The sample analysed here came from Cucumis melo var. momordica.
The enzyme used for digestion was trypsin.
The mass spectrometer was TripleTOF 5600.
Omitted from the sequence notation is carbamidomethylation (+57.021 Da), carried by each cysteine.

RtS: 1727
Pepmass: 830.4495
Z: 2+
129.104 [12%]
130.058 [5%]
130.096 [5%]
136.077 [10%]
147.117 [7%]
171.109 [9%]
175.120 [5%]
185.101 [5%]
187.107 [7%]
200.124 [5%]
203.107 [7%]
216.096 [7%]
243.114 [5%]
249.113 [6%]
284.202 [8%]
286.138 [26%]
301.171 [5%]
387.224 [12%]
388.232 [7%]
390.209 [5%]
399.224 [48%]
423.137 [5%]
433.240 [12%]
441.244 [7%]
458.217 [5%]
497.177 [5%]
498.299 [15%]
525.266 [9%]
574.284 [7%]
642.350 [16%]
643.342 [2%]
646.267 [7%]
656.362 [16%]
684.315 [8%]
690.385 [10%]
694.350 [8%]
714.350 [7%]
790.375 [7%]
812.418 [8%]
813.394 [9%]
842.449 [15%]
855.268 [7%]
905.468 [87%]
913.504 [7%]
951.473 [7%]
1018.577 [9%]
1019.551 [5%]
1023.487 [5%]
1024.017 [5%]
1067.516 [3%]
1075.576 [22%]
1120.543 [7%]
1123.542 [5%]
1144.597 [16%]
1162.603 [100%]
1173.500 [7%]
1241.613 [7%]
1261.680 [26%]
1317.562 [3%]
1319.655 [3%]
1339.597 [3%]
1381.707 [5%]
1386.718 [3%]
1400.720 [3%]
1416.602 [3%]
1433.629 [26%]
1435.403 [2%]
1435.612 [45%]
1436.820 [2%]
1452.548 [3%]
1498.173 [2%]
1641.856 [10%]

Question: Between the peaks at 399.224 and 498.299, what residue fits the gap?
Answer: Observed difference: 99.075. Matching residue: valine (V). Residue mass: 99.068.

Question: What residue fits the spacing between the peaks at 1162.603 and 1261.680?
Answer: Delta = 99.077; match: valine (V) (residue mass 99.068).

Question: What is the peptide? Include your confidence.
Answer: VDALVSGIGTGGTVTGAGK
Est. probability: 99%

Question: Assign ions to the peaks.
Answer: 433.240 y5; 690.385 y8; 905.468 y11; 1075.576 y13; 1162.603 y14; 1261.680 y15; 286.138 b3; 399.224 b4; 498.299 b5; 642.350 b7; 913.504 b10; 129.104 y1-H2O; 1144.597 y14-H2O; 187.107 a2; 216.096 internal GTG

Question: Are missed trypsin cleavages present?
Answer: No missed cleavages.

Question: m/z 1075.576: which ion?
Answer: You are looking at y13 at m/z 1075.576, which corresponds to the last 13 residues (GIGTGGTVTGAGK), charge 1+.

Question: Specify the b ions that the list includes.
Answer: b3, b4, b5, b7 and b10.

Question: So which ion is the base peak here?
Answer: That peak, m/z 1162.603, is y14: the last 14 residues (SGIGTGGTVTGAGK), charge 1+.